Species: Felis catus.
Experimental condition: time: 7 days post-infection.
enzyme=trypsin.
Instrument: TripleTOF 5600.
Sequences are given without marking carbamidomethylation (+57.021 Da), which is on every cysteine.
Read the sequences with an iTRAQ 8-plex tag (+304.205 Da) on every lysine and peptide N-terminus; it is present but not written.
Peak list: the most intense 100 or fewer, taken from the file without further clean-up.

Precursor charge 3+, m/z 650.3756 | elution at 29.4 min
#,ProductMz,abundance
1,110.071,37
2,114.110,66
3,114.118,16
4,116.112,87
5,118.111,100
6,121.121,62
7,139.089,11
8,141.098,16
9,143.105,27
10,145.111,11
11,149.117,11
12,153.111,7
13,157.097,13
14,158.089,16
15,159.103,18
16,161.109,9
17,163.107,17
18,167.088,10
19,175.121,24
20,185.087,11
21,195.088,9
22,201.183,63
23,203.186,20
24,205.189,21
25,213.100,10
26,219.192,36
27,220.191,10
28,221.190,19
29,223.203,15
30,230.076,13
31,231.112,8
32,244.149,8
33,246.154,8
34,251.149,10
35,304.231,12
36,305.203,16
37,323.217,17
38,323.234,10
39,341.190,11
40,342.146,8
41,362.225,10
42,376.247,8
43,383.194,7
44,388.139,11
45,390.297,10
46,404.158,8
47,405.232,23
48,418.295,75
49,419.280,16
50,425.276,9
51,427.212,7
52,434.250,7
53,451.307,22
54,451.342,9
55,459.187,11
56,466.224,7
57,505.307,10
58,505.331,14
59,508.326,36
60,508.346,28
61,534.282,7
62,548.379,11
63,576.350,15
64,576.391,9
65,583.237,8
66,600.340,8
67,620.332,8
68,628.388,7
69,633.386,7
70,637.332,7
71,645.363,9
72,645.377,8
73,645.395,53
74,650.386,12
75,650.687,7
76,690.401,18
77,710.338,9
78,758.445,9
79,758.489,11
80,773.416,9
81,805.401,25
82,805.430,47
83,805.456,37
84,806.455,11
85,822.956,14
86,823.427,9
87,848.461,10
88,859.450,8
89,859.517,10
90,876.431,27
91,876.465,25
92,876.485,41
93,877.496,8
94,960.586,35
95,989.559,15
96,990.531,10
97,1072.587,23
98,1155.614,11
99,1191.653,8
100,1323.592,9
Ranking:
- ISANDAITTLHGK (99%)
Modified residues: only the fixed ones
Molecular formula: C71[13C]14H145N23[15N]2O26
Calculated monoisotopic mass: 1948.1203 Da
Precursor error: -7.9 ppm
Share of listed intensity explained: 41%
Taxon: Felis catus
Neutral mass: 1948.105 Da
Order not fixed by the main ion series: A3-N4, G12-K13
Fragment ions: 110.07 imm. H, 114.11 reporter, 114.12 reporter, 116.11 reporter, 118.11 reporter, 121.12 reporter, 390.30 a1, 418.30 b1, 505.33 b2, 508.35 y2, 548.38 a3, 645.40 y3, 690.40 b4, 758.49 y4, 805.43 b5, 859.45 b6-17, 859.52 y5, 876.47 b6, 960.59 y6, 989.56 b7, 1072.59 b8-18, 1191.65 b9